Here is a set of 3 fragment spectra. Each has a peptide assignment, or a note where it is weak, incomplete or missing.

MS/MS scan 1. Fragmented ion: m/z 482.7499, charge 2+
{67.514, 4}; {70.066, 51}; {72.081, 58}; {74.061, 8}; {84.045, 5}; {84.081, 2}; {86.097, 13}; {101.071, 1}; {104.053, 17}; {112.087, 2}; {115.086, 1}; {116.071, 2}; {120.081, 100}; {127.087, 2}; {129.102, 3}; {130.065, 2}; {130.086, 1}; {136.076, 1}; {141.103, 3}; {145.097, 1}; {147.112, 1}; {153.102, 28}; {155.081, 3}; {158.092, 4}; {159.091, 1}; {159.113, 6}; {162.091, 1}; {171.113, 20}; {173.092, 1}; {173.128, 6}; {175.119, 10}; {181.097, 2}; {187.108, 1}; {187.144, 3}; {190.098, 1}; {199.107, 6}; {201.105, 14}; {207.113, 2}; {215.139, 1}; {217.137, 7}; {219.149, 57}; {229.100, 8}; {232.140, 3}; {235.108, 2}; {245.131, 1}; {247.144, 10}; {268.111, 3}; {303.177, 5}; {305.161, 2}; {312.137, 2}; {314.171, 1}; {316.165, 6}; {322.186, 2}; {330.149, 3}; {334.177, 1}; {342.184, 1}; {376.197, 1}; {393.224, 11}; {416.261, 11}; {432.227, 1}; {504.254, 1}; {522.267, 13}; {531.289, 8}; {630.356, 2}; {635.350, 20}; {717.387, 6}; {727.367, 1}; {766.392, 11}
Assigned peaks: y1 +R at 175.119, y2 +F at 322.186, y3 +A at 393.224, y4 +E at 522.267, y5 +L at 635.350, y6 +M at 766.392, y7^2 +P at 432.227, b2 +TP at 199.107, b3 +M at 330.149, y1-NH3 at 158.092, y2-NH3 at 305.161, y3-NH3 at 376.197, y4-H2O at 504.254, b2-H2O at 181.097, b3-H2O at 312.137, a1 at 74.061, a2 at 171.113, int. PM-CO at 201.105, int. ML-CO at 217.137, int. PM at 229.100, int. ML at 245.131, int. LEA at 314.171, int. PML at 342.184, imm(P) at 70.066, imm(E-H2O) at 84.045, imm(L/I) at 86.097, imm(M) at 104.053, imm(R-NH3) at 112.087, imm(F) at 120.081
Proposed peptide: TPMLEAFR
Estimated confidence: moderate, 80%
Next best: TPMIEAFR (very low, 15%)
Measured neutral mass: 963.485 Da
Likely co-fragmented peptide: VFSVDLAGR [z=2] - y2 at 232.140, b2 at 247.144, y3 at 303.177, b3 at 334.177, y4 at 416.261, y5 at 531.289, y6 at 630.356, y7 at 717.387

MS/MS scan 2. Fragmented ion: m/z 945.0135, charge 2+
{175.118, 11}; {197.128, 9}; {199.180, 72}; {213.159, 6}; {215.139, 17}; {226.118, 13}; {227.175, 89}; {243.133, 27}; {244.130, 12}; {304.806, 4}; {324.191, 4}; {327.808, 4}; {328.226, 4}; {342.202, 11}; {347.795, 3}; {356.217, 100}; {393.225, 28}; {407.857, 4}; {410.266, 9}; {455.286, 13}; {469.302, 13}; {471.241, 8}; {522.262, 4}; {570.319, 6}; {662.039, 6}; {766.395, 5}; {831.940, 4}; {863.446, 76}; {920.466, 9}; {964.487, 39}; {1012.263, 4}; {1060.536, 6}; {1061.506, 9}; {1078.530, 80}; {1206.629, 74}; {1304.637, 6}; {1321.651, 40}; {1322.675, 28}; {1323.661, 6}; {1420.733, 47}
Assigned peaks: y1 +R at 175.118, y3 +AF at 393.225, y4 +E at 522.262, y6 +ML at 766.395, y7 +P at 863.446, y8 +T at 964.487, y9 +N at 1078.530, y10 +K at 1206.629, y11 +D at 1321.651, y12 +V at 1420.733, y14^2 +EI at 831.940, b2 +LL at 227.175, b3 +E at 356.217, b4 +I at 469.302, y9-H2O at 1060.536, y9-NH3 at 1061.506, y11-NH3 at 1304.637, a2 at 199.180, a3 at 328.226, int. IV at 213.159, int. LE-CO at 215.139, int. LE at 243.133, int. DK at 244.130, int. EIV-H2O at 324.191, int. EIV at 342.202, int. LEIV at 455.286
Proposed peptide: LLEIVDKNTPMLEAFR
Estimated confidence: very high, 99%
Precursor mass error: -0.2 ppm | Explained intensity: 87% | Measured neutral mass: 1888.012 Da | Residues whose order the peaks leave open: M11-L12, A14-F15

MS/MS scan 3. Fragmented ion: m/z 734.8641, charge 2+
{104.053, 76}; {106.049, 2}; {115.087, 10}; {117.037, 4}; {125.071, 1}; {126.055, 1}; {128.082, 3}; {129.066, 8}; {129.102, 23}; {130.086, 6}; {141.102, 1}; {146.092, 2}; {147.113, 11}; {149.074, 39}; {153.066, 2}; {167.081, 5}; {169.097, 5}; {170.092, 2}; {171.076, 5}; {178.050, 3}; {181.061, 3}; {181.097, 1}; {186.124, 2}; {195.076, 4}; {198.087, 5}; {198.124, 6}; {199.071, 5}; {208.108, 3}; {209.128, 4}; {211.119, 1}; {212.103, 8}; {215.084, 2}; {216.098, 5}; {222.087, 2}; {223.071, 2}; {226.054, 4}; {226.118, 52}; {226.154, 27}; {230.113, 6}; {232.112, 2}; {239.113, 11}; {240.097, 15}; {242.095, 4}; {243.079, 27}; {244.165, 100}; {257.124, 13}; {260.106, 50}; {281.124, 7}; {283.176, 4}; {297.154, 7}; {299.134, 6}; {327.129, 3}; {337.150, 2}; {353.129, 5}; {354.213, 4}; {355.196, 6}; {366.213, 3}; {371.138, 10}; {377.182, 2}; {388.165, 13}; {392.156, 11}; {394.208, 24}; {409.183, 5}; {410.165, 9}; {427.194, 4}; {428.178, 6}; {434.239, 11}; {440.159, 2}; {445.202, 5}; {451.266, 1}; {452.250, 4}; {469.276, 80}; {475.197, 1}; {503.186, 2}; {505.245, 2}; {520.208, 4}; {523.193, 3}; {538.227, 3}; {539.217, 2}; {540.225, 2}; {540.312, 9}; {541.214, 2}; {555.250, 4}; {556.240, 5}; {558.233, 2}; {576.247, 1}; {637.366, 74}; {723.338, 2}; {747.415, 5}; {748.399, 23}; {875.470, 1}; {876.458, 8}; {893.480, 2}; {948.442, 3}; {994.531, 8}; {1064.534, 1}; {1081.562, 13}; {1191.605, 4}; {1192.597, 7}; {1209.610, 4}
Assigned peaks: y1 +K at 147.113, y2 +P at 244.165, y4 +PQ at 469.276, y5 +A at 540.312, y6 +P at 637.366, y8 +QQ at 893.480, y9 +T at 994.531, y10 +S at 1081.562, y11 +Q at 1209.610, b2 +MQ at 260.106, b3 +Q at 388.165, b4 +S at 475.197, b5 +T at 576.247, y1-H2O at 129.102, y1-NH3 at 130.086, y2-H2O at 226.154, y3-H2O at 354.213, y3-NH3 at 355.196, y4-H2O at 451.266, y4-NH3 at 452.250, y7-NH3 at 748.399, y8-NH3 at 876.458, y10-NH3 at 1064.534, y11-H2O at 1191.605, y11-NH3 at 1192.597, b2-H2O at 242.095, b2-NH3 at 243.079, b3-NH3 at 371.138, b5-H2O at 558.233, a2 at 232.112, int. PA-CO at 141.102, int. PA at 169.097, int. QS-H2O at 198.087, int. QP-CO at 198.124, int. TQ-H2O at 212.103, int. QS at 216.098, int. QP at 226.118, int. TQ at 230.113, int. QQ at 257.124, int. QPA at 297.154, int. QPAP at 394.208, int. QQST at 445.202, imm(M) at 104.053
Proposed peptide: MQQSTQQPAPQPK
Estimated confidence: very high, 99%
Precursor mass error: -0.2 ppm | Explained intensity: 73% | Measured neutral mass: 1467.714 Da | Residues whose order the peaks leave open: M1-Q2, P10-Q11

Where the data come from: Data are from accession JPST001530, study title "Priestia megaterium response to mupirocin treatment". The sample derives from Priestia megaterium NBRC 15308 = ATCC 14581. Experimental condition: strain: NBRC 15308 (ATCC 14581). Protein cleavage by trypsin. Spectra were acquired on Q Exactive.